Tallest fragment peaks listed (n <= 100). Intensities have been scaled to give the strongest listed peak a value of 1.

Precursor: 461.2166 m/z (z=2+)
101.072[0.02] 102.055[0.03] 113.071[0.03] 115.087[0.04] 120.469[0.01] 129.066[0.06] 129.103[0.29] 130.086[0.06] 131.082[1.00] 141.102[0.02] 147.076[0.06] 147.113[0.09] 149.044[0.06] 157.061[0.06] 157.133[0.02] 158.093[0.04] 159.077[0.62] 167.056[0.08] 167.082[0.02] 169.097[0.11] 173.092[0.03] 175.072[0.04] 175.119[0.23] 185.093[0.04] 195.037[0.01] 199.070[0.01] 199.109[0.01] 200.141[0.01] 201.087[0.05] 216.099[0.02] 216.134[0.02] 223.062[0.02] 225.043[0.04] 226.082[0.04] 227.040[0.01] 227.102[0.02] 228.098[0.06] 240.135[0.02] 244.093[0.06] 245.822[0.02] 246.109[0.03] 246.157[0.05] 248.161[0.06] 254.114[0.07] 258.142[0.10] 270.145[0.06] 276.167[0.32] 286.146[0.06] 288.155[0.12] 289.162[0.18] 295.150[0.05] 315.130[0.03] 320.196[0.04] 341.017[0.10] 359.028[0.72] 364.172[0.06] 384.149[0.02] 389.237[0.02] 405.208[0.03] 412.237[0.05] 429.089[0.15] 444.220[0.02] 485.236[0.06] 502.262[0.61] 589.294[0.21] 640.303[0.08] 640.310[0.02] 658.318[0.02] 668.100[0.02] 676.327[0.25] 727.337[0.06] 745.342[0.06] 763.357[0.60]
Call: SASSSPETR (confidence 99%)
Precursor error: -1.4 ppm | Explained intensity: 58% | Source protein: Serine/arginine repetitive matrix protein 2 (SRRM2, Q9UQ35) | Protein positions: 1709-1717 | Taxon: Homo sapiens | Observed mass: 920.419 Da
Fragment matches:
imm(E) 102.06
a2 131.08
internal SS-CO 147.08
internal SS-H2O 157.06
y1-NH3 158.09
b2 159.08
internal SP-H2O 167.08
internal SS 175.07
y1 175.12
internal SP 185.09
internal PE-CO 199.11
internal PE 227.10
b3-H2O 228.10
b3 246.11
y2 276.17
y5-H2O++ 286.15
y5++ 295.15
b4-H2O 315.13
y3 405.21
y4-NH3 485.24
y4 502.26
y5 589.29
y6-H2O 658.32
y6 676.33
y7-H2O 745.34
y7 763.36

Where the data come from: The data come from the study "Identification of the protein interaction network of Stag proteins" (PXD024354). In terms of species, the sample is from Homo sapiens. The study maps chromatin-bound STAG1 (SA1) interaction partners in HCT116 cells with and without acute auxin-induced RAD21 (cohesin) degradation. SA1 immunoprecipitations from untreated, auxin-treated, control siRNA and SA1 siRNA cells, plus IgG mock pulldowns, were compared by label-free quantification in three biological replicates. Conditions of this sample: strain: HCT116 RAD21-mAID-mClover OsTIR1; material: chromatin-bound protein immunoprecipitate. The proteins underwent trypsin digestion. The instrument used was Q Exactive. Multiply charged fragments may be listed at their singly charged m/z, since the data were charge-deconvoluted.